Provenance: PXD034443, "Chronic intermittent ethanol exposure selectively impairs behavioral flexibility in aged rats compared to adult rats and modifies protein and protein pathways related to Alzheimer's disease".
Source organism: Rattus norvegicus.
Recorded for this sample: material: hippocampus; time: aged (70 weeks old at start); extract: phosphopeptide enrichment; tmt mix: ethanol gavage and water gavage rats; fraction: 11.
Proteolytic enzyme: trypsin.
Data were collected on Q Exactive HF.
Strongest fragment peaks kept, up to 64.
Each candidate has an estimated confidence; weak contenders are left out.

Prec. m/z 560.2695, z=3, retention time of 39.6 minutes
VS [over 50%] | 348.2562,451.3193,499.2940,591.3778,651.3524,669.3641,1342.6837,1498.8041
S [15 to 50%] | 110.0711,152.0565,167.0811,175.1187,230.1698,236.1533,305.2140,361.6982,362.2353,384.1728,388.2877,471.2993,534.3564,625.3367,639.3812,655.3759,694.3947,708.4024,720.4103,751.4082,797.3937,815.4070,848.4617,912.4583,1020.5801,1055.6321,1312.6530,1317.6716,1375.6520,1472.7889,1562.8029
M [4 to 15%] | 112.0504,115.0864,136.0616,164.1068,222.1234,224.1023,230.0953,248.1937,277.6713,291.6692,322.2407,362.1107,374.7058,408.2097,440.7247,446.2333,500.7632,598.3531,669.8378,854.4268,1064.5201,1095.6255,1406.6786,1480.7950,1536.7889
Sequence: [TMTpro]-GHT[Phospho]SPC[Carbamidomethyl]GM[Oxidation]K[TMTpro] (prob. 75%) / [TMTpro]-GHTS[Phospho]PC[Carbamidomethyl]GM[Oxidation]K[TMTpro] (prob. 20%)
Source protein: Sodium-driven chloride bicarbonate exchanger (Slc4a10, Q80ZA5) | Location: 293-301 | Measured neutral mass: 1677.787 Da
Ions assigned under the best match: y1 = 451.3193, y2 = 598.3531, y3 = 655.3759, y4 = 815.4070, y4(2+) = 408.2097, y5 = 912.4583, b1 = 362.2353, b2 = 499.2940, b4(2+) = 384.1728, y2-CH4SO = 534.3564, y3-CH4SO = 591.3778, y4-CH4SO = 751.4082, y4-H2O = 797.3937, y5-CH4SO = 848.4617, b3-H3PO4(2+) = 291.6692, b4-H3PO4 = 669.3641, a2 = 471.2993, immonium H = 110.0711, whole tag = 305.2140